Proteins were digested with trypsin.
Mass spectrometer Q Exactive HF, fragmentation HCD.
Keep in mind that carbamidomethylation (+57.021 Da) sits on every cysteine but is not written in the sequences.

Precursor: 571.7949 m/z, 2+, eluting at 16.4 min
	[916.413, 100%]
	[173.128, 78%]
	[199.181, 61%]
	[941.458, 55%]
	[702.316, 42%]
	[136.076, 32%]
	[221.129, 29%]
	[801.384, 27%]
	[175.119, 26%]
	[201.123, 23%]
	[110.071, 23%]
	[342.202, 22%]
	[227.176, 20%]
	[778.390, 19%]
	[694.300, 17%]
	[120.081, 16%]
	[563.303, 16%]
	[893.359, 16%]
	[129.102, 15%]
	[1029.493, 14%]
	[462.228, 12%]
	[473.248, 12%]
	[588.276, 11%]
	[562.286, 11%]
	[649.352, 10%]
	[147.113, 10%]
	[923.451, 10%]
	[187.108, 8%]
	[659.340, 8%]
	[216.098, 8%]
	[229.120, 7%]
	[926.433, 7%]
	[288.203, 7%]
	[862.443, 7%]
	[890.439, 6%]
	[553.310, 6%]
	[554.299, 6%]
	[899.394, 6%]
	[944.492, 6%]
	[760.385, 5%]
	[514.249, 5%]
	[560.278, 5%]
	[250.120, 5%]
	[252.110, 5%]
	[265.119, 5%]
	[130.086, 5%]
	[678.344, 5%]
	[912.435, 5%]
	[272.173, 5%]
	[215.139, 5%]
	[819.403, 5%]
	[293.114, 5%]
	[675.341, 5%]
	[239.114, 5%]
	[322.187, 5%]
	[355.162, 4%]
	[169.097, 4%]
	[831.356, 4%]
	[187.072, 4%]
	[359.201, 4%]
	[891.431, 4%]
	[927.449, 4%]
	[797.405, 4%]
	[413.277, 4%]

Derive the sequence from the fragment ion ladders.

Precursor m/z = 571.7949, charge = 2+, neutral mass = 1141.575 Da.

The y-ion series, read from the C-terminus, with a start of 19.018 (water plus a proton):
y1 175.119: +156.101 = R
y2 272.173: +97.054 = P
y3 359.201: +87.028 = S
y4 473.248: +114.047 = N
y5 588.276: +115.028 = D
y6 702.316: +114.040 = N
y7 801.384: +99.068 = V
y8 916.413: +115.029 = D
y9 1029.493: +113.080 = L/I
From the final y ion to the full peptide (MH+): 113.09 = L/I

In the b series, reading runs from the N-terminus and begins at a proton (1.007):
b2 227.176: +226.169 = possibly L/I + L/I
b3 342.202: +115.026 = D

The matched peptide is LLDVNDNSPR, calculated mass 1141.573 Da. Telling L from I takes more than these masses.

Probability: 99%
Fragment annotation: 916.413 [y8] | 199.181 [a2] | 702.316 [y6] | 801.384 [y7] | 175.119 [y1] | 342.202 [b3] | 227.176 [b2] | 1029.493 [y9] | 473.248 [y4] | 588.276 [y5] | 899.394 [y8-NH3] | 272.173 [y2] | 359.201 [y3]